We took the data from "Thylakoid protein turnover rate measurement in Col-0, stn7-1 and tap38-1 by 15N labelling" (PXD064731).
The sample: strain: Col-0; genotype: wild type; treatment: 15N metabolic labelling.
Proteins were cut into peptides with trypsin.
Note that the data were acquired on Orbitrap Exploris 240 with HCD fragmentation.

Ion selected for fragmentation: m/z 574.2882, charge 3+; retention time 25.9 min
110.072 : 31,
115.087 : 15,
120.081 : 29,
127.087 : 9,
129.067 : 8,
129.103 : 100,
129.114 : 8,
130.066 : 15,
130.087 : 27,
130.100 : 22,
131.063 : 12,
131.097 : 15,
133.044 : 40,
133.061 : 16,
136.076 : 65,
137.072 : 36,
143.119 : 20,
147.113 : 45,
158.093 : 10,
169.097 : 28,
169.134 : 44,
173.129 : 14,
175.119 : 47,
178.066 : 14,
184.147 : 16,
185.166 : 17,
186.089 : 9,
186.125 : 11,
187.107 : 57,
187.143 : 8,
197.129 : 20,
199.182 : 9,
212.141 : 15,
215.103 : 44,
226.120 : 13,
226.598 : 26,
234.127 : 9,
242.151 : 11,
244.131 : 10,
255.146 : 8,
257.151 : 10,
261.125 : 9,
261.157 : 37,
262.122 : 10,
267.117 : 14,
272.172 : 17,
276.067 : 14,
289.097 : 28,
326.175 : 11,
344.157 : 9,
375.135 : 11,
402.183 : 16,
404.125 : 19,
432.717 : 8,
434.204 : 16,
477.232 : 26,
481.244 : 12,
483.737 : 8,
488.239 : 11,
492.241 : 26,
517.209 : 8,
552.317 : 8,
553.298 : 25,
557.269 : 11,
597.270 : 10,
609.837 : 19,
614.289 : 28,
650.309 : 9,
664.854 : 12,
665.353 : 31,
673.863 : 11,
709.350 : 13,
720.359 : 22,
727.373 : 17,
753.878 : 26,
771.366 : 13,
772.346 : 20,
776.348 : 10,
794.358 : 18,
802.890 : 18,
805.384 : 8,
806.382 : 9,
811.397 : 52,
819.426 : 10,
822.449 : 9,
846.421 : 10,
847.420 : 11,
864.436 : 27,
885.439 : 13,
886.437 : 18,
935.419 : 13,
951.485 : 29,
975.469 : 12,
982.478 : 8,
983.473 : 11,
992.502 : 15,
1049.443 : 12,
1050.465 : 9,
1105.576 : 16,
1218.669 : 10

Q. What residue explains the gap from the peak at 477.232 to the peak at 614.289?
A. A difference of 137.057 is observed; it matches histidine (H), residue mass 137.059.

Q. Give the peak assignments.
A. y1 +K at 147.11, y2 +N at 261.16, y4 +SE at 477.23, y5 +H at 614.29, y6 +L at 727.37, y7 +H at 864.44, y7++ at 432.72, y8 +Q at 992.50, y9 +L at 1105.58, y9++ at 553.30, y10 +L at 1218.67, y10++ at 609.84, y11++ +Q at 673.86, y12++ +C(+57.02) at 753.88, y13++ +D at 811.40, b2 +VD at 215.10, b3 +C(+57.02) at 375.14, y1-H2O at 129.10, y1-NH3 at 130.09, y2-NH3 at 244.13, y5-NH3 at 597.27, y7-H2O at 846.42, y7-NH3 at 847.42, y8-NH3 at 975.47, y8-NH3++ at 488.24, y11-H2O++ at 664.85, y11-NH3++ at 665.35, y13-NH3++ at 802.89, a2 at 187.11, C(+57.02)QL internal at 402.18, DC(+57.02)Q internal at 404.13, DC(+57.02)QL internal at 517.21, imm(H) at 110.07, imm(C(cam)) at 133.04

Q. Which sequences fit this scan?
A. {"VDC(+57.02)QLLQHLHSENK": "very strong"}

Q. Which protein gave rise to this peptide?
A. Stromal processing peptidase, chloroplastic (SPP, Q9FIH8), residues 332 to 345; number of other genes with the same peptide: 3.